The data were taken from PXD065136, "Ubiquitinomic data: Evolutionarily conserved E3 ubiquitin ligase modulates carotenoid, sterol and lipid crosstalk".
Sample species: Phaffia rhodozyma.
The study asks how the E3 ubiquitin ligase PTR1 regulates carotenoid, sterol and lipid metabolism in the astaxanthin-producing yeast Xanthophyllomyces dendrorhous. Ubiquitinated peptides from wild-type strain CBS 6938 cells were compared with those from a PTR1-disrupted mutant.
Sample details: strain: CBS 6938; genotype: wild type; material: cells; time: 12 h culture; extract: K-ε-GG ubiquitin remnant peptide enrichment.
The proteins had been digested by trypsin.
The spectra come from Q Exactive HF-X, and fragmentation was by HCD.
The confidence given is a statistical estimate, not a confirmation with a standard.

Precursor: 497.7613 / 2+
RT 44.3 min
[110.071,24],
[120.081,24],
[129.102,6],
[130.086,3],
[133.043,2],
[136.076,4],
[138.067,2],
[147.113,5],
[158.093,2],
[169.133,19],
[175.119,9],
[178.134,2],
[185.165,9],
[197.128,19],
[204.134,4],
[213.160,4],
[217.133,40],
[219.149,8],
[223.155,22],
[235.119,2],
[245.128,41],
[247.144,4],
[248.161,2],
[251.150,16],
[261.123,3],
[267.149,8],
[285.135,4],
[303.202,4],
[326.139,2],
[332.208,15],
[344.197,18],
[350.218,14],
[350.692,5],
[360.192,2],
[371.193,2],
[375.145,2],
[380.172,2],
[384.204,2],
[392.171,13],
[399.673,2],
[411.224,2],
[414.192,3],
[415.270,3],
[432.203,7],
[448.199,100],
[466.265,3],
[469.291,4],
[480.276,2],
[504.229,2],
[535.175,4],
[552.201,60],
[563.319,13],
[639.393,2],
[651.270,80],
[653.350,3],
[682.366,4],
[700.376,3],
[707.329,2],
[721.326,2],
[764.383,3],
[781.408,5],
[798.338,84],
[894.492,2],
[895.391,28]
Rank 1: FFHPYVGK, probability 90%
Modified residues: none; Matched intensity: 15%; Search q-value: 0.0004; Protein match: Predicted Zn-dependent hydrolase (Beta-lactamase superfamily) (A0A0F7SME0); Species: Phaffia rhodozyma; Order not fixed by the main ion series: none
Fragment matches:
  147.113 y1+
  204.134 y2+
  303.202 y3+
  466.265 y4+
  563.319 y5+
  700.376 y6+
  350.692 y6++
  432.203 b3+
  129.102 y1-H2O+
  130.086 y1-NH3+
  414.192 b3-H2O+
  267.149 a2+
  110.071 H immonium
  120.081 F immonium
  136.076 Y immonium
Probable co-eluting peptide: VPFVC(cam)GC(cam)R, 2+, precursor 497.73. Ions: y1+ 175.119, b2+ 197.128, b3+ 344.197, y3+ 392.171, y4+ 552.201, y5+ 651.270, y6+ 798.338, y7+ 895.391